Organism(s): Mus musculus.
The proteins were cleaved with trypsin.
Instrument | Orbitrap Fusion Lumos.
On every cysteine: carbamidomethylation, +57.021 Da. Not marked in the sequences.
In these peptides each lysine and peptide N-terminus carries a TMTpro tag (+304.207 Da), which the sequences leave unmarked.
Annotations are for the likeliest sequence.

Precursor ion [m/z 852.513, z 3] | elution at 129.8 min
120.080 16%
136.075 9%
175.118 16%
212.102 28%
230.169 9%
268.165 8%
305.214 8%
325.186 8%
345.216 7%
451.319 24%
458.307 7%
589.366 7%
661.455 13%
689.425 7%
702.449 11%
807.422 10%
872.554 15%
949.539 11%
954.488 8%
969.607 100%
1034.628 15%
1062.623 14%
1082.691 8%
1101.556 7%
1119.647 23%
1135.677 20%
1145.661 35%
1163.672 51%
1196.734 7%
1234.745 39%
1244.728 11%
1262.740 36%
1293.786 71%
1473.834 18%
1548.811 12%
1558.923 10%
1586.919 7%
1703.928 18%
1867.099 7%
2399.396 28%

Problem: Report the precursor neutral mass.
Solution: Taking the proton mass 1.00728 off the m/z and then multiplying by 3 gives 2554.517 Da.

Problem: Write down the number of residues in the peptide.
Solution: Residues: 20.

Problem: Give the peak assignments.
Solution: 175.118 y1 +R, 589.366 y5, 702.449 y6 +L, 872.554 y8 +GI, 969.607 y9 +P, 1082.691 y10 +L, 1196.734 y11 +N, 1293.786 y12 +P, 1867.099 y17, 689.425 b3 +LRD, 345.216 b3(2+), 949.539 b5 +PY, 1062.623 b6 +I, 1163.672 b7 +T, 1262.740 b8 +V, 1473.834 b10 +PN, 1586.919 b11 +L, 1145.661 b7-H2O, 1244.728 b8-H2O, 1034.628 a6, 1135.677 a7, 1234.745 a8, 1558.923 a11, 212.102 internal PN, 268.165 internal LPG, 325.186 internal PNL, 136.075 Imm-Y, 305.214 cleaved tag

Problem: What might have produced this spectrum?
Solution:
1. LRDPYITVPNLPGILTSLIR | 99%

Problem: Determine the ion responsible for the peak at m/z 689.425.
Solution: The ion at m/z 689.425 is b3, corresponding to the first 3 residues (LRD), charge 1+.

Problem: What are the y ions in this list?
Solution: y1, y5, y6, y8, y9, y10, y11, y12 and y17.

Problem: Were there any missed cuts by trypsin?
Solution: The enzyme failed to cut after R2, giving a count of 1.

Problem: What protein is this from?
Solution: Sugar transporter SWEET1 (Slc50a1, Q9CXK4), residues 182 to 201.